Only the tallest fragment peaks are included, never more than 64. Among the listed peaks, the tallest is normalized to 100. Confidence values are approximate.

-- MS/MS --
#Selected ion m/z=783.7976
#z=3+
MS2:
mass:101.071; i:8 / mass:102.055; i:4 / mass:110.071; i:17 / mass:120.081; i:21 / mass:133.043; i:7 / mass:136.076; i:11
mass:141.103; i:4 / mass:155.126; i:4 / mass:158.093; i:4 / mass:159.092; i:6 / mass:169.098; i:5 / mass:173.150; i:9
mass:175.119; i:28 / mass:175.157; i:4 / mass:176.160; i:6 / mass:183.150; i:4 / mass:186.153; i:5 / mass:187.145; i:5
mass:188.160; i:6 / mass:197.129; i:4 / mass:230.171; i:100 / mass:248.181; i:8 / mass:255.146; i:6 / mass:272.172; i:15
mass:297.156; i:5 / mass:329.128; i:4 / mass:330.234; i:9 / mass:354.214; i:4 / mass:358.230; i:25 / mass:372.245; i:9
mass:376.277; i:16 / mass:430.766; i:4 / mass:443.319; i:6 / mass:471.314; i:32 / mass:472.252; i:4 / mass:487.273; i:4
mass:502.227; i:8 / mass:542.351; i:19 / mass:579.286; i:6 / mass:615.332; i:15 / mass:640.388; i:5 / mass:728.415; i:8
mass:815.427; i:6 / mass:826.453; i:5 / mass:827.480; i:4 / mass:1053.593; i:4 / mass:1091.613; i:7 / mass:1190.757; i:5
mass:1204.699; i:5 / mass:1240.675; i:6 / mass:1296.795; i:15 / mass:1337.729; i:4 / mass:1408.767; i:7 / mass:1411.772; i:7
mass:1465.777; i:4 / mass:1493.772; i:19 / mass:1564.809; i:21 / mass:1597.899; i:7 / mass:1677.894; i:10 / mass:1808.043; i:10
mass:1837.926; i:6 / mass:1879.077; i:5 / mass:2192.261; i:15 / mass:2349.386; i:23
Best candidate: (+229.16)-QLAPIWDK(+229.16)LGETYK(+229.16)
Conf.: secure, 99%
Other candidates: none close
Mods: a TMT 6/10/11-plex tag on the N-terminus, a TMT 6/10/11-plex tag on K8 and a TMT 6/10/11-plex tag on K14; Chemical formula: C102[13C]12H180N21[15N]3O28; Explained intensity: 46%; Backbone bonds with an ion: 8 of 13; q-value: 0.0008; Precursor neutral mass: 2348.371 Da; Stretches of unproven order: P4-I5, W6-D7, K8-L9, G10-E11, T12-Y13
Peak annotations: [(230.171, "intact tag"), (471.314, "b_2"), (358.230, "b_1"), (2349.386, "precursor"), (542.351, "b_3"), (376.277, "y_1"), (1296.795, "y_7"), (136.076, "immonium Y"), (1808.043, "y_11"), (330.234, "a_1"), (101.071, "immonium Q"), (1597.899, "y_9"), (443.319, "a_2"), (159.092, "immonium W"), (826.453, "y_5"), (1879.077, "y_12"), (640.388, "y_3"), (1053.593, "b_7"), (102.055, "immonium E")]

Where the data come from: Material from Homo sapiens was analysed. Sample conditions: strain: iPSC line with NKX2-1 GFP and SFTPC tdTomato reporters; material: iPSC-derived alveolar epithelial type 2 cells; genotype: doxycycline-inducible KRAS G12D in AAVS1; extract: whole proteome; tmt mix: doxycycline vs vehicle. Proteins were subjected to digestion with trypsin. Run on Q Exactive HF-X. Note that fragments of known charge are reported as if singly charged.